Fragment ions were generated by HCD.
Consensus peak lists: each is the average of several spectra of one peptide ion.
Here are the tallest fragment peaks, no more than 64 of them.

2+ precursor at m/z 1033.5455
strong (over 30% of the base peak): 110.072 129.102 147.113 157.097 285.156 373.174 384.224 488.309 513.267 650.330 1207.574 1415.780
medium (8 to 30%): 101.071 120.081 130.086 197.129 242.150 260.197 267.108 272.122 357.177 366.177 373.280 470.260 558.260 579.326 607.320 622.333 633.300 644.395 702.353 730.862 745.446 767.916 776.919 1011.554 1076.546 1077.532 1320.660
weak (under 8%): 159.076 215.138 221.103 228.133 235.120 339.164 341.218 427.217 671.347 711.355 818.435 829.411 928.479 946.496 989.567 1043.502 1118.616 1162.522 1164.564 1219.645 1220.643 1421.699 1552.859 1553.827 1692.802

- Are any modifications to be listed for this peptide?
  Yes, the peptide carries carboxylation on E4.

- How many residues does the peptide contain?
  Residues: 18.

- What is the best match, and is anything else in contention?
  IQVE[Carboxy]HPVTEMITGVDLIK
Conf.: firm, 99%

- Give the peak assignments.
  1415.780  y(13)
129.102  y(1)-H2O
110.072  Imm-H
147.113  y(1)
373.174  internal-TGVD
488.309  y(4)
260.197  y(2)
373.280  y(3)
242.150  b(2)
130.086  y(1)-NH3
745.446  y(7)
644.395  y(6)
101.071  Imm-Q
776.919  y(14) 2+
558.260  internal-PVTEM
767.916  y(14)-H2O 2+
1077.532  b(9)
633.300  b(5)-H2O
272.122  internal-GVD
1220.643  y(11) isotope
427.217  internal-PVTE
1219.645  y(11)
341.218  b(3)
1118.616  y(10)
1552.859  y(14)
989.567  y(9)
829.411  b(7)-H2O
671.347  internal-PVTEMI

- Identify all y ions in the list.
  y1, y2, y3, y4, y6, y7, y9, y10, y11, y13 and y14.

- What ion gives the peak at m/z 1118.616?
  Ion y(10) is the peak at m/z 1118.616: the last 10 residues (EMITGVDLIK), charge 1+.